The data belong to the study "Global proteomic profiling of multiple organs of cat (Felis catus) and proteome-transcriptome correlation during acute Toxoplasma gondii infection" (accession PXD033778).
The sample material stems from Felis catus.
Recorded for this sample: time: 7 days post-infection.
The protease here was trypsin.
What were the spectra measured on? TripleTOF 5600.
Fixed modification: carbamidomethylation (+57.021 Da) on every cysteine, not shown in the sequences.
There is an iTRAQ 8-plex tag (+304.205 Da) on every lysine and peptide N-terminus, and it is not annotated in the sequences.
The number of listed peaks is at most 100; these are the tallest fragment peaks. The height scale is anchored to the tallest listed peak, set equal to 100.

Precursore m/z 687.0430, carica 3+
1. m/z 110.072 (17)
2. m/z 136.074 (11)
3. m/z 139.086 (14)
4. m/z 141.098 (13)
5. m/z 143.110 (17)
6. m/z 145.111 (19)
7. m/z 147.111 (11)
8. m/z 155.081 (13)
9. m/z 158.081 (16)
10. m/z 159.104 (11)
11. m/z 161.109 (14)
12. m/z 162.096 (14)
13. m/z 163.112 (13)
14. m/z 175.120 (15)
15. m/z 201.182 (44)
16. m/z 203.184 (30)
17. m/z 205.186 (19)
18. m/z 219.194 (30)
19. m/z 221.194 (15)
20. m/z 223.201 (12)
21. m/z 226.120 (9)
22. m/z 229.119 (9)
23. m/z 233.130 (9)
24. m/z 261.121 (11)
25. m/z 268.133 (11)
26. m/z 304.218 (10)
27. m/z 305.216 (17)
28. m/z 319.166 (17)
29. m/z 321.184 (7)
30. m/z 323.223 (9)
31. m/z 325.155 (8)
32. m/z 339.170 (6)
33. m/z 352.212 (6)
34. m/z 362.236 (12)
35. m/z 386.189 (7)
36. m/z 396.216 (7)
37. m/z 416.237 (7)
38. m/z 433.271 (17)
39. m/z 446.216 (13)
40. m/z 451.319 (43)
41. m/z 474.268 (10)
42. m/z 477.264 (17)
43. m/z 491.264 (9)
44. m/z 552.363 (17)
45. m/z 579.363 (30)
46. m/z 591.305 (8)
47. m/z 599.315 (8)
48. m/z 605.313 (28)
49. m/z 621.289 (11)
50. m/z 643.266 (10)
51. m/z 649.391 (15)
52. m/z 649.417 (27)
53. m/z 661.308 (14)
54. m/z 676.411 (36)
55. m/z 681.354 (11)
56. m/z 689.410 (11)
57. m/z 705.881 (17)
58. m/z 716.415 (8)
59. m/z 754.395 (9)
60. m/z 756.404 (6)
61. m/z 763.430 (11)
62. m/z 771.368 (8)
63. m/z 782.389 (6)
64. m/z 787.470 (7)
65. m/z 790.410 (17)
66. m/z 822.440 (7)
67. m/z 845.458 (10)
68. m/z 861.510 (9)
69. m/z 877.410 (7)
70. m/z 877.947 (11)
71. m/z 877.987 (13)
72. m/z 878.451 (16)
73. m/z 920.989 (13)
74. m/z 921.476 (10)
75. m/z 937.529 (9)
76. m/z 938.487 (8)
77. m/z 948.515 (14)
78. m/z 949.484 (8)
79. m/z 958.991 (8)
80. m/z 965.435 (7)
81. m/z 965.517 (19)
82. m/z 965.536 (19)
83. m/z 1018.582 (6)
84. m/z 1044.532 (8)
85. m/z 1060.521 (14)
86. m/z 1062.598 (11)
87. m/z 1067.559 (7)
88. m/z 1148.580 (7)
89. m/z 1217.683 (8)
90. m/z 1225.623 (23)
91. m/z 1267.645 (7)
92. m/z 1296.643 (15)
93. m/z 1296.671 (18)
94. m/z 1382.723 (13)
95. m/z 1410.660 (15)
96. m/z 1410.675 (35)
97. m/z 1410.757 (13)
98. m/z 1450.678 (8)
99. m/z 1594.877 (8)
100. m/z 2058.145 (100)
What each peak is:
y1: 451.319
y2: 552.363
y3: 649.417
b1: 362.236
b4: 689.410
b6: 965.517
b8: 1225.623
b9: 1296.671
b11^2: 754.395
b7-H2O: 1044.532
immonium Y: 136.074
intact tag: 305.216
Likeliest peptide: GGNRFEPYANPTK (90%)
Chemical formula: C78[13C]14H143N25[15N]2O26; Theoretical neutral mass: 2058.1108 Da; Bond coverage: 8 of 12; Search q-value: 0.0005; Organism: Felis catus; Precursor neutral mass: 2058.107 Da; Order taken from the database: G2-R4, F5-E6, P7-Y8